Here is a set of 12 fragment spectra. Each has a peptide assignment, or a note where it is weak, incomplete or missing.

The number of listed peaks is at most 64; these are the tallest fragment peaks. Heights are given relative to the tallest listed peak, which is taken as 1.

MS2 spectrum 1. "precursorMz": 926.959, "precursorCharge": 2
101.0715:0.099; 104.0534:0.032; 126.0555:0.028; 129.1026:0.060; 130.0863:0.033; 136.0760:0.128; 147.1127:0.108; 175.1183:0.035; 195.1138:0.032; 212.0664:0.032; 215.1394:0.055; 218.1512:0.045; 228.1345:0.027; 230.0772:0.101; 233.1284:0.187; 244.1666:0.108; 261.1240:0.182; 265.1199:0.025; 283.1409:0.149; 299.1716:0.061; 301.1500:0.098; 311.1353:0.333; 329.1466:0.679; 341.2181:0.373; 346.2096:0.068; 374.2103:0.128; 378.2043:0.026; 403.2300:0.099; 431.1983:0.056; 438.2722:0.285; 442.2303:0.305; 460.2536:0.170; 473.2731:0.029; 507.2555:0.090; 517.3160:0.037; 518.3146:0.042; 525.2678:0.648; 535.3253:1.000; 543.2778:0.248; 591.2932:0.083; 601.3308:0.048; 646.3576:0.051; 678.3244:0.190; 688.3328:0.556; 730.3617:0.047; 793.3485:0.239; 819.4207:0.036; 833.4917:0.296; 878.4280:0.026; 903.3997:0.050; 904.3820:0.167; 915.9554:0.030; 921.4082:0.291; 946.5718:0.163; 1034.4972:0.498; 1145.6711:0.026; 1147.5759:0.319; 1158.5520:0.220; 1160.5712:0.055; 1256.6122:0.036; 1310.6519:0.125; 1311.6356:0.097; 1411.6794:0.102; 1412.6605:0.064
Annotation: 329.1466 (b3) | 525.2678 (b5-H2O) | 688.3328 (b6-H2O) | 1034.4972 (y10) | 311.1353 (b3-H2O) | 1147.5759 (y11) | 442.2303 (b4) | 921.4082 (y9) | 543.2778 (b5) | 793.3485 (y8) | 1158.5520 (b10-NH3) | 678.3244 (y7) | 460.2536 (y5) | 904.3820 (y9-NH3) | 136.0760 (immonium Y) | 1310.6519 (y12) | 147.1127 (y1) | 1411.6794 (y13) | 230.0772 (b2) | 403.2300 (y4) | 101.0715 (immonium Q) | 301.1500 (a3) | 591.2932 (y6) | 346.2096 (y3) | 129.1026 (y1-H2O) | 215.1394 (int. LT) | 903.3997 (y9-H2O) | 218.1512 (y2) | 819.4207 (b7) | 130.0863 (y1-NH3) | 104.0534 (immonium M) | 212.0664 (b2-H2O) | 378.2043 (int. LTY) | 265.1199 (int. TY)
Proposed peptides:
1. (+27.99)-NSVLTYLLQDSMGGQAK	0.85
Chemical formula: C79H129N21O28S

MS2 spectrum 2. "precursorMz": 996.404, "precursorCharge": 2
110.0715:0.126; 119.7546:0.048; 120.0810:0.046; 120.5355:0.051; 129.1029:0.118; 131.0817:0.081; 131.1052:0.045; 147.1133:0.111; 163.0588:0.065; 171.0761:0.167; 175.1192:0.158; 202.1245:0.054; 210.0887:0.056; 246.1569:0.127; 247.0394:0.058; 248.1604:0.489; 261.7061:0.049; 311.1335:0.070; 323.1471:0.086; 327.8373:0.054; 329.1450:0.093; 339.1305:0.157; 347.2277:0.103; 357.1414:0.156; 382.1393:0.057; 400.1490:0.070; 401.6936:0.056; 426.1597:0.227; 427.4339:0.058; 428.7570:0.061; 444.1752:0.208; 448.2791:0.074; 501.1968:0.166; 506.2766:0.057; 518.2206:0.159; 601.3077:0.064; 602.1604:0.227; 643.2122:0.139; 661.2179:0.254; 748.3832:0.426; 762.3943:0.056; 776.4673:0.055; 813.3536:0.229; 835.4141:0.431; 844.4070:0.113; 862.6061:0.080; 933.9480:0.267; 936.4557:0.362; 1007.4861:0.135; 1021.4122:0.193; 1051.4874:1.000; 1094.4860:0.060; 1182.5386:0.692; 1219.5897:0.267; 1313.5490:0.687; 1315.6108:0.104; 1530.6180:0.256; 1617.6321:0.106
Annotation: 1051.4874 (y10) | 1182.5386 (y11) | 1313.5490 (y12) | 248.1604 (y2) | 835.4141 (y8) | 748.3832 (y7) | 936.4557 (y9) | 1530.6180 (y14) | 661.2179 (b7-H2O) | 444.1752 (b5-H2O) | 501.1968 (b6-H2O) | 357.1414 (b4-H2O) | 129.1029 (y1-H2O) | 147.1133 (y1) | 1617.6321 (y15) | 347.2277 (y3) | 448.2791 (y4)
Proposed peptides:
1. ESGTSGC(+57.02)MMDTSGT(+27.99)NTVTK	0.75
2. ESGTSGC(+57.02)MMDTSGTNT(+27.99)VTK	0.10
The site of the modification is ambiguous.

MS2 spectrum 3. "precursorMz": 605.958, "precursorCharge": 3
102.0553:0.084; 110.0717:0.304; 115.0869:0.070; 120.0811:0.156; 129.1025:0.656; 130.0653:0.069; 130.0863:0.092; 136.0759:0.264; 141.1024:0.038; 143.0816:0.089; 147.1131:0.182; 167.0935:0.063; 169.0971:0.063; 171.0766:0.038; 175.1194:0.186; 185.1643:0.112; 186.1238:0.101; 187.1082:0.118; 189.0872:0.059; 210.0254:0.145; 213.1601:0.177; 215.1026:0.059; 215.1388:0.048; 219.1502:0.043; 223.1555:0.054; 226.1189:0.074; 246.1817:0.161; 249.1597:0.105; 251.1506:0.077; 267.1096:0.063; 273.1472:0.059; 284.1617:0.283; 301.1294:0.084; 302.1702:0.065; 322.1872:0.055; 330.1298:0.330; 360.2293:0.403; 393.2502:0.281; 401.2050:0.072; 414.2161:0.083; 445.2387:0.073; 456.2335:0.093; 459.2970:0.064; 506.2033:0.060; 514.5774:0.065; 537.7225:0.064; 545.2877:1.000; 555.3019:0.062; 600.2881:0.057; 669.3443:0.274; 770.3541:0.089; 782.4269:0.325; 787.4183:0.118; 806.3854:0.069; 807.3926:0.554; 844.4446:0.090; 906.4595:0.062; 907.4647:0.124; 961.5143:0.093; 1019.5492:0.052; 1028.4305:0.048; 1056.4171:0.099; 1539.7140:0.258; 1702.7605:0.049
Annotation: 545.2877 (y4) | 110.0717 (immonium H) | 136.0759 (immonium Y) | 1539.7140 (y12) | 175.1194 (y1) | 787.4183 (y6) | 249.1597 (a2) | 844.4446 (y7) | 770.3541 (y12++) | 102.0553 (immonium E) | 414.2161 (b3) | 273.1472 (y4++) | 600.2881 (parent-NH3+++) | 1702.7605 (y13)
Proposed peptides:
1. IYHEWNEGGK(+57.02)PC(+57.02)LR	0.70

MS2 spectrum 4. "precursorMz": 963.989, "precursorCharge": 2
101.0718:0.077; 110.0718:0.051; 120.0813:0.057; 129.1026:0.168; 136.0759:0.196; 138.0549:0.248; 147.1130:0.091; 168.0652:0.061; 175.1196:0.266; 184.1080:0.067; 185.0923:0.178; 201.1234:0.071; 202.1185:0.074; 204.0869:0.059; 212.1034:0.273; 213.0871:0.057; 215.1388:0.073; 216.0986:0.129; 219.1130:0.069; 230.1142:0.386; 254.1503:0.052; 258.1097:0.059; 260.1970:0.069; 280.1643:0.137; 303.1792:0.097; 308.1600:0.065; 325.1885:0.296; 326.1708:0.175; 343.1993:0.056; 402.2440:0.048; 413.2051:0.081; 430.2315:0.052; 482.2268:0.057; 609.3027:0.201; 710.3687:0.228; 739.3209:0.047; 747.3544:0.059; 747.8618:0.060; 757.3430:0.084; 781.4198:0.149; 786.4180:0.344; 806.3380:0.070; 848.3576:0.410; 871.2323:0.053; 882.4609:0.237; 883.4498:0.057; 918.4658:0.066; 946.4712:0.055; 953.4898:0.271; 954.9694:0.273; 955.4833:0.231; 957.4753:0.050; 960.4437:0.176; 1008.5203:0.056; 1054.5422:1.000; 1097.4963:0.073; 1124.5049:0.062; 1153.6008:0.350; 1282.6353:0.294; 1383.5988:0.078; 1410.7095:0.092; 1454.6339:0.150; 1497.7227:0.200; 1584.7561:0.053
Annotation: 1054.5422 (y10) | 230.1142 (b2) | 1153.6008 (y11) | 325.1885 (b3-H2O) | 1282.6353 (y12) | 954.9694 (parent-H2O++) | 212.1034 (b2-H2O) | 953.4898 (y9) | 882.4609 (y8) | 955.4833 (parent-NH3++) | 710.3687 (y6) | 1497.7227 (y14) | 136.0759 (immonium Y) | 326.1708 (b3-NH3) | 129.1026 (y1-H2O) | 781.4198 (y7) | 216.0986 (int. SQ) | 1410.7095 (y13) | 147.1130 (y1) | 757.3430 (b7-NH3) | 413.2051 (b4-NH3) | 101.0718 (a1) | 202.1185 (a2) | 215.1388 (int. TL) | 201.1234 (int. LS) | 260.1970 (y2) | 258.1097 (int. QE) | 213.0871 (b2-NH3) | 343.1993 (b3) | 1584.7561 (y15) | 430.2315 (b4)
Proposed peptides:
1. QTLSSQEVTATATAS(+27.99)YLK	0.50
2. QTLSSQEVTATAT(+27.99)ASYLK	0.35
The site of the modification is ambiguous.

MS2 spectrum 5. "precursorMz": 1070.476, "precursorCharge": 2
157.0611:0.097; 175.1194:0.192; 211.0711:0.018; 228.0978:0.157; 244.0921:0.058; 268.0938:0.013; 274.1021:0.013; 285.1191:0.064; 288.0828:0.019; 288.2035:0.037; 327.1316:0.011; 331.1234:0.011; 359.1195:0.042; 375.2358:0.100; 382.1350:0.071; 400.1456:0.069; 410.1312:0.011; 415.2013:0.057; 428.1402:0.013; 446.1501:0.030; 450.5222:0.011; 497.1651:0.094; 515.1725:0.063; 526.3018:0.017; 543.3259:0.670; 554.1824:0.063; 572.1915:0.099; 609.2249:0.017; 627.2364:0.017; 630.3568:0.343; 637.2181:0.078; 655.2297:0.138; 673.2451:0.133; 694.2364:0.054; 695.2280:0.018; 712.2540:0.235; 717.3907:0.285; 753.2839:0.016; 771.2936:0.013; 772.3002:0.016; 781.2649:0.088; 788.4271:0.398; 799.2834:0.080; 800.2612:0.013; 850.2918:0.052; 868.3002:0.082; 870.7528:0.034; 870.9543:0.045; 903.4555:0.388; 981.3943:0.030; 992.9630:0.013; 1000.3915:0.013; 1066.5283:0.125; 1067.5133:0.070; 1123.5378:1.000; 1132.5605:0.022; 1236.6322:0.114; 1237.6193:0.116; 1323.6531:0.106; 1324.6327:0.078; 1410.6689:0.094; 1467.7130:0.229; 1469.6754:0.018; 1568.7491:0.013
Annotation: 1123.5378 (y11) | 543.3259 (y5) | 788.4271 (y8) | 903.4555 (y9) | 630.3568 (y6) | 717.3907 (y7) | 712.2540 (b8-H2O) | 1467.7130 (y15) | 175.1194 (y1) | 228.0978 (b2) | 655.2297 (b7-H2O) | 673.2451 (b7) | 1066.5283 (y10) | 1236.6322 (y12) | 1323.6531 (y13) | 375.2358 (y3) | 572.1915 (b6) | 157.0611 (b1) | 497.1651 (b5-H2O) | 799.2834 (b9-H2O) | 382.1350 (b4-H2O) | 400.1456 (b4) | 285.1191 (b3) | 515.1725 (b5) | 554.1824 (b6-H2O) | 244.0921 (int. AGD) | 359.1195 (int. AGDD) | 288.2035 (y2) | 288.0828 (int. GDD) | 211.0711 (b2-NH3) | 526.3018 (y5-NH3) | 800.2612 (b9-NH3) | 1568.7491 (y16) | 274.1021 (int. DGT) | 268.0938 (b3-NH3) | 1000.3915 (b11-NH3) | 331.1234 (int. DGTG)
Proposed peptides:
1. (+27.99)-QAGDDGTGSSLGYDASSPASLR	0.85
Chemical formula: C86H134N26O38

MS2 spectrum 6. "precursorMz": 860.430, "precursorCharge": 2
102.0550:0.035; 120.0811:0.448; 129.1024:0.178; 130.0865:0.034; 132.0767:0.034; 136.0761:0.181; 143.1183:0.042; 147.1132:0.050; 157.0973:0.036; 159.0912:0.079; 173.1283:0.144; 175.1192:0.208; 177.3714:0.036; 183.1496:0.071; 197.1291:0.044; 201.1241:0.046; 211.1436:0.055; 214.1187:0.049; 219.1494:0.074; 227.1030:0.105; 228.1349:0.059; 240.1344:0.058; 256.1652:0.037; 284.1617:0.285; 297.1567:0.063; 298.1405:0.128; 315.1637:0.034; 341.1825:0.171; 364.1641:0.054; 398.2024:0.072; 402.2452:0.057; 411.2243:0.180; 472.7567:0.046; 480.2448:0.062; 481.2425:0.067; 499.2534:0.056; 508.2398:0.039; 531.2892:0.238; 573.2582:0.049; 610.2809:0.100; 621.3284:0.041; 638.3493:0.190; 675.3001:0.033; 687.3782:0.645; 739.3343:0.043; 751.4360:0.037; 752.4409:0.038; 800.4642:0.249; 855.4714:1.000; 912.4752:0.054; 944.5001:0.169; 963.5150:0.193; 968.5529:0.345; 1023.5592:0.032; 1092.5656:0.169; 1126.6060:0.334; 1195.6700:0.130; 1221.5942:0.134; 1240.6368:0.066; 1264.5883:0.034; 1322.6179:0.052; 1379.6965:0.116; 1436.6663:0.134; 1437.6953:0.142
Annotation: 687.3782 (y6) | 284.1617 (b3) | 800.4642 (y7) | 531.2892 (y4) | 175.1192 (y1) | 963.5150 (y8) | 136.0761 (immonium Y) | 341.1825 (b4) | 1092.5656 (y9) | 1221.5942 (y10) | 1379.6965 (y12) | 610.2809 (b7-H2O) | 398.2024 (b5) | 481.2425 (b6-H2O) | 402.2452 (y3) | 499.2534 (b6) | 214.1187 (int. VGG) | 739.3343 (b8-H2O) | 256.1652 (a3) | 157.0973 (a2) | 102.0550 (immonium E)
Proposed peptides:
1. (+27.99)-GVVGGTEEYLGVENLR	0.75

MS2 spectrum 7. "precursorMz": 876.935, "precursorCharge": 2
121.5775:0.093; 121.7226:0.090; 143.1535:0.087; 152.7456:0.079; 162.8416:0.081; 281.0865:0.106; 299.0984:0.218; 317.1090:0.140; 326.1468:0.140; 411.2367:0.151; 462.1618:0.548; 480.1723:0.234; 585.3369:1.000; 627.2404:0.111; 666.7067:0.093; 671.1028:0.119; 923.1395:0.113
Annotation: 585.3369 (y5) | 462.1618 (b4-H2O) | 480.1723 (b4) | 299.0984 (b3-H2O) | 326.1468 (int. PNN) | 317.1090 (b3) | 627.2404 (b5)
Proposed peptides:
1. (+27.99)-NSSYFIEWIPNNIK	0.35

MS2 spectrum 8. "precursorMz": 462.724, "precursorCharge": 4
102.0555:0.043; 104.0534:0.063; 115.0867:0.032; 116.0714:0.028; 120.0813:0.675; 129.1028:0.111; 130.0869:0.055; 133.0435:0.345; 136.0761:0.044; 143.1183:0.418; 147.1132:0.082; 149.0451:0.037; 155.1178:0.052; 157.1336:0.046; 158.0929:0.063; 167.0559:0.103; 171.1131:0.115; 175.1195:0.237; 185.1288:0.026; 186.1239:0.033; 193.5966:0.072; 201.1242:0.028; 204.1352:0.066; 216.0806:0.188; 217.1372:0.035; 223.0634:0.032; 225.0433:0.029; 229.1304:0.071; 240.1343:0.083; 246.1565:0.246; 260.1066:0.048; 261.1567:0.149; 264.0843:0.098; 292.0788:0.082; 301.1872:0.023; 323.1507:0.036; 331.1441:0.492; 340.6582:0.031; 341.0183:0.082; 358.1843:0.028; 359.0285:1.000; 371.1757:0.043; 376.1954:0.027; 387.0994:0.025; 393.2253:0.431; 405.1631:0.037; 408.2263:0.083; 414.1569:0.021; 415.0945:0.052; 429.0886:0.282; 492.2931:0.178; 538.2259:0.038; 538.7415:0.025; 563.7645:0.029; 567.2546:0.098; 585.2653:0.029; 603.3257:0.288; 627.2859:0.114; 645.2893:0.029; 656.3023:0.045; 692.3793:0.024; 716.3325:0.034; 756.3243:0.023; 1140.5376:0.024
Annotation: 120.0813 (immonium F) | 331.1441 (b3) | 393.2253 (y3) | 143.1183 (a2) | 133.0435 (immonium C(cam)) | 246.1565 (y2) | 175.1195 (y1) | 492.2931 (y4) | 171.1131 (b2) | 627.2859 (y5-H2O) | 264.0843 (int. C(+57.02)M-CO) | 292.0788 (int. C(+57.02)M) | 229.1304 (y2-NH3) | 104.0534 (immonium M) | 158.0929 (y1-NH3) | 260.1066 (int. VC(+57.02)) | 157.1336 (int. IA-CO) | 405.1631 (int. C(+57.02)MI) | 323.1507 (y5++) | 716.3325 (y6) | 645.2893 (y5) | 225.0433 (int. AE(+23.96)) | 376.1954 (y3-NH3) | 185.1288 (int. IA)
Proposed peptides:
1. AVC(+57.02)MIANSTAIAEVFAR and an aluminium ion in place of three protons (+23.958 Da), position not fixed by the fragments	0.90

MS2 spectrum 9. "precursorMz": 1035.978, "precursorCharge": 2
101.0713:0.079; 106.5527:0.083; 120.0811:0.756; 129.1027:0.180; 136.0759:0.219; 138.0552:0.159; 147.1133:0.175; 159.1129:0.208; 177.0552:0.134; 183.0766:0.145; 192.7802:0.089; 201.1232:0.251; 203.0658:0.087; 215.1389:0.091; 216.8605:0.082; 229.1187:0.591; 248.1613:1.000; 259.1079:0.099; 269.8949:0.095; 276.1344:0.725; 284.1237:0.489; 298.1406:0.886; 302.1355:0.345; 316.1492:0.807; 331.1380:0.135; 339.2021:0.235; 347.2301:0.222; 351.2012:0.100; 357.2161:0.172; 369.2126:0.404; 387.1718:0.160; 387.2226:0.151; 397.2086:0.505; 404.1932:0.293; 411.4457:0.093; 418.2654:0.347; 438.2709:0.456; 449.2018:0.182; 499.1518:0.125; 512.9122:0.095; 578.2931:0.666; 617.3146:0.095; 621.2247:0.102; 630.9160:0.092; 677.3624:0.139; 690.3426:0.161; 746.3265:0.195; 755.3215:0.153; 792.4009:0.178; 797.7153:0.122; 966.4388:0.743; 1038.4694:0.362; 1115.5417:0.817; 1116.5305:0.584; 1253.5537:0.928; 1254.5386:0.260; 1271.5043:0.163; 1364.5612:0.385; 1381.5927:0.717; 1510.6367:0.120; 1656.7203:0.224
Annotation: 248.1613 (y2) | 1253.5537 (y11) | 298.1406 (b3-H2O) | 316.1492 (b3) | 120.0811 (immonium F) | 966.4388 (y8) | 276.1344 (int. FQ) | 1381.5927 (y12) | 578.2931 (y5) | 229.1187 (b2) | 397.2086 (b4-H2O) | 284.1237 (int. DSV-H2O) | 1364.5612 (y12-NH3) | 418.2654 (y4) | 302.1355 (int. DSV) | 404.1932 (int. FQQ) | 201.1232 (a2) | 1656.7203 (y14) | 347.2301 (y3) | 746.3265 (y13-H2O++) | 449.2018 (int. DSVF) | 129.1027 (y1-H2O) | 792.4009 (y7) | 147.1133 (y1) | 690.3426 (b6) | 677.3624 (y6) | 203.0658 (int. DS) | 101.0713 (immonium Q)
Proposed peptides:
1. IDSVFQQSEAC(+71.04)DVC(+57.02)AVTK	0.70

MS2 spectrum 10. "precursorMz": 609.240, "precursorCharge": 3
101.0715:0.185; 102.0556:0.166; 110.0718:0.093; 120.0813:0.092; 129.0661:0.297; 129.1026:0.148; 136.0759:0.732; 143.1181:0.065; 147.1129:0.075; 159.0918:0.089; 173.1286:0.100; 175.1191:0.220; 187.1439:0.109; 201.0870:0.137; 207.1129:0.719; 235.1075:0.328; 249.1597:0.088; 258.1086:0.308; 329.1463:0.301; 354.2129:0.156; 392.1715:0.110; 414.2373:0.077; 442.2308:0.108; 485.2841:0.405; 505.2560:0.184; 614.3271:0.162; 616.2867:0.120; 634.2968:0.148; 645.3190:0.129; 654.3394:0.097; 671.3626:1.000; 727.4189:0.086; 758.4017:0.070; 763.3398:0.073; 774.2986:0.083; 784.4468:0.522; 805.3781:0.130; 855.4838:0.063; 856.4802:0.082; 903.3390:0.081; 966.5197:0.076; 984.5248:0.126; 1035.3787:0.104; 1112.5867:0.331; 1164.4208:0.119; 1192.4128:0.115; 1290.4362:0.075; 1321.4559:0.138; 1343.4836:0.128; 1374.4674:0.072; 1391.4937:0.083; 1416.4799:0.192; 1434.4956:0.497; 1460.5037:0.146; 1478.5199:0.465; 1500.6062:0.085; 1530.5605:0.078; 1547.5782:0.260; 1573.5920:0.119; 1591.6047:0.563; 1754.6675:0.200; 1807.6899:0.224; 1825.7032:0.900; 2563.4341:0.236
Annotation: 1825.7032 (parent) | 136.0759 (immonium Y) | 207.1129 (a2) | 1591.6047 (y13) | 1478.5199 (y12) | 235.1075 (b2) | 175.1191 (y1) | 1754.6675 (y14) | 505.2560 (y4) | 102.0556 (immonium E) | 634.2968 (y5) | 1460.5037 (y12-H2O) | 1321.4559 (b11) | 616.2867 (y5-H2O) | 1164.4208 (a10) | 1573.5920 (y13-H2O) | 1192.4128 (b10) | 392.1715 (y3) | 1391.4937 (y11) | 903.3390 (b8) | 1290.4362 (y10) | 763.3398 (y6) | 1374.4674 (y11-NH3)
Proposed peptides:
1. AYISTAEEC(+57.02)EELC(+57.02)GR with a calcium ion in place of two protons (+37.947 Da) (unlocalised)	0.90

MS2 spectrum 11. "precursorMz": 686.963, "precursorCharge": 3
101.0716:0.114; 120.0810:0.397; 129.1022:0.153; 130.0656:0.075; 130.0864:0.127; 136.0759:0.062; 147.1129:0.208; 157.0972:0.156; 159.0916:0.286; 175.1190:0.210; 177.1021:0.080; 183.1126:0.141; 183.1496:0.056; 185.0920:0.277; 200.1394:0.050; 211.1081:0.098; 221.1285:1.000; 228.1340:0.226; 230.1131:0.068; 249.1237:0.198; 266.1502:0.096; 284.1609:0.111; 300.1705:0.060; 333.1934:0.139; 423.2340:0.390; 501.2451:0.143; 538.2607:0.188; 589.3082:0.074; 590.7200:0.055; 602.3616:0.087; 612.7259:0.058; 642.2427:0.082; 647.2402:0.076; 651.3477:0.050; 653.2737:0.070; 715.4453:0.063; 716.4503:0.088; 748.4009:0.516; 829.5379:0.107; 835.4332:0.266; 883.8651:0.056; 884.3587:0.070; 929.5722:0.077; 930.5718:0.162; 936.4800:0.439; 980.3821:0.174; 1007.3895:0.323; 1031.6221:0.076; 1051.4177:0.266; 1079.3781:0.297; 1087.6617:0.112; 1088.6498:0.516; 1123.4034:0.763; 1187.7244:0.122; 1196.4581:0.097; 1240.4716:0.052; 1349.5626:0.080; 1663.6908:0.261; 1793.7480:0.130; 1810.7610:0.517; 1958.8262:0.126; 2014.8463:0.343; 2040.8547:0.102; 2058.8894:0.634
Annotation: 221.1285 (a2) | 1123.4034 (b9) | 2058.8894 (parent) | 1810.7610 (y15) | 748.4009 (y6) | 936.4800 (y8) | 120.0810 (immonium F) | 423.2340 (y3) | 185.0920 (int. SP) | 835.4332 (y7) | 1663.6908 (y14) | 175.1190 (y1) | 249.1237 (b2) | 538.2607 (y4) | 157.0972 (int. SP-CO) | 1793.7480 (y15-NH3) | 101.0716 (immonium Q) | 1349.5626 (y11) | 136.0759 (immonium Y) | 651.3477 (y5)
Proposed peptides:
1. TFFGEQPYDTSPIDFTR with a calcium ion in place of two protons (+37.947 Da) (unlocalised)	0.90

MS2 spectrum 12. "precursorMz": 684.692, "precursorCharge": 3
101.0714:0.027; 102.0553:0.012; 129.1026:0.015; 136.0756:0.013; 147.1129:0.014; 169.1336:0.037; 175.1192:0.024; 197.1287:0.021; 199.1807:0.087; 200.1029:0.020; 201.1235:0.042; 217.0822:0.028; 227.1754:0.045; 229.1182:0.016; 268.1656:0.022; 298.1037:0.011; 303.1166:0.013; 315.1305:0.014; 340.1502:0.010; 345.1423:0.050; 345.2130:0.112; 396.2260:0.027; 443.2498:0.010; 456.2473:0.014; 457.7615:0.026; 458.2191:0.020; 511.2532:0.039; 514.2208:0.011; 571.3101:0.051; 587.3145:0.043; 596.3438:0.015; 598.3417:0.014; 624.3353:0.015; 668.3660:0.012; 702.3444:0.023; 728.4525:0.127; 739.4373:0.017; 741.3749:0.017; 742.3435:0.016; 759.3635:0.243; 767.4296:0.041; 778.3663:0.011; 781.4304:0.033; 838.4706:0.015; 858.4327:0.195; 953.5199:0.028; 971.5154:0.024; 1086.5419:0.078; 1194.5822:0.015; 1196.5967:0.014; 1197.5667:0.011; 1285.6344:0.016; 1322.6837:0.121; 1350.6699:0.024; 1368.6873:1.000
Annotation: 759.3635 (y7) | 858.4327 (y8) | 345.2130 (y3) | 199.1807 (a2) | 1086.5419 (y10) | 571.3101 (b5) | 345.1423 (int. SEQ) | 227.1754 (b2) | 587.3145 (y5) | 767.4296 (b7) | 511.2532 (int. PVAQN(+0.98)) | 101.0714 (immonium Q) | 396.2260 (int. QPVA) | 971.5154 (y9) | 702.3444 (y6) | 268.1656 (int. PVA) | 739.4373 (a7) | 1285.6344 (y12) | 742.3435 (y7-NH3) | 129.1026 (y1-H2O) | 838.4706 (b8) | 624.3353 (int. PVAQN(+0.98)L) | 1196.5967 (y11-H2O) | 456.2473 (y4-NH3) | 315.1305 (int. AQN(+0.98)) | 147.1129 (y1) | 668.3660 (b6) | 102.0553 (immonium E) | 1197.5667 (y11-NH3) | 443.2498 (b4)
Proposed peptides:
1. LISEQPVAQN(+0.98)LVGDNQPTK	0.98
Chemical formula: C88H146N24O32

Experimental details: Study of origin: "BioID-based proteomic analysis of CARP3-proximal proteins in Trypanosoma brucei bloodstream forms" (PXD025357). The specimen is from Trypanosoma brucei. Protein digestion was performed with trypsin. Instrument = Q Exactive. Where isotope peaks gave a fragment's charge, it was converted to its singly charged m/z.